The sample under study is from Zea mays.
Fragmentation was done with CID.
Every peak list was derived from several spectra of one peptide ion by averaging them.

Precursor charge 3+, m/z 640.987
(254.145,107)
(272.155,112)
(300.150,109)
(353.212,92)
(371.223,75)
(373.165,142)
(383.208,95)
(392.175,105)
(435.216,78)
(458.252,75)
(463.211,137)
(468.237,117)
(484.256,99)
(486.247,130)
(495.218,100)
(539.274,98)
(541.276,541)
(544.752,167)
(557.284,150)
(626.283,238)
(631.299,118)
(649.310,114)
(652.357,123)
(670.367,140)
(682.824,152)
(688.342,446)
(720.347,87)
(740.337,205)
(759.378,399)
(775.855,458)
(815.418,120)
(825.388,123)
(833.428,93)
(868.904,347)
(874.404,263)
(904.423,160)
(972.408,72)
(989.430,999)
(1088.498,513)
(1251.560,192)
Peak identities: y3 +AHR 383.21 | y4 +T 484.26 | y5 +G 541.28 | y6 +F 688.34 | y7 +A 759.38 | y8 +D 874.40 | y9 +N[Deamidated] 989.43 | y9++ 495.22 | y10 +V 1088.50 | y10++ 544.75 | y11 +Y 1251.56 | y11++ 626.28 | y12++ +L 682.82 | y13++ +D 740.34 | y14++ +A 775.86 | y15++ +V 825.39 | y16++ +S 868.90 | y17++ +A 904.42 | b3 +LAS 272.16 | b4 +V 371.22 | b6 +AD 557.28 | b7 +L 670.37 | b8 +Y 833.43 | y9-NH3 972.41 | b3-H2O 254.15 | b4-H2O 353.21 | b6-H2O 539.27 | b7-H2O 652.36 | b8-H2O 815.42 | int(ADL) 300.15 | int(SVAD) 373.17 | int(DLY) 392.18 | int(ADLY) 463.21
Leading candidate: LASVADLYVN[Deamidated]DAFGTAHR
How sure: 0.99
Alternative assignments: n/a
Calculated mass: 1919.9377 Da; Explained intensity: 91%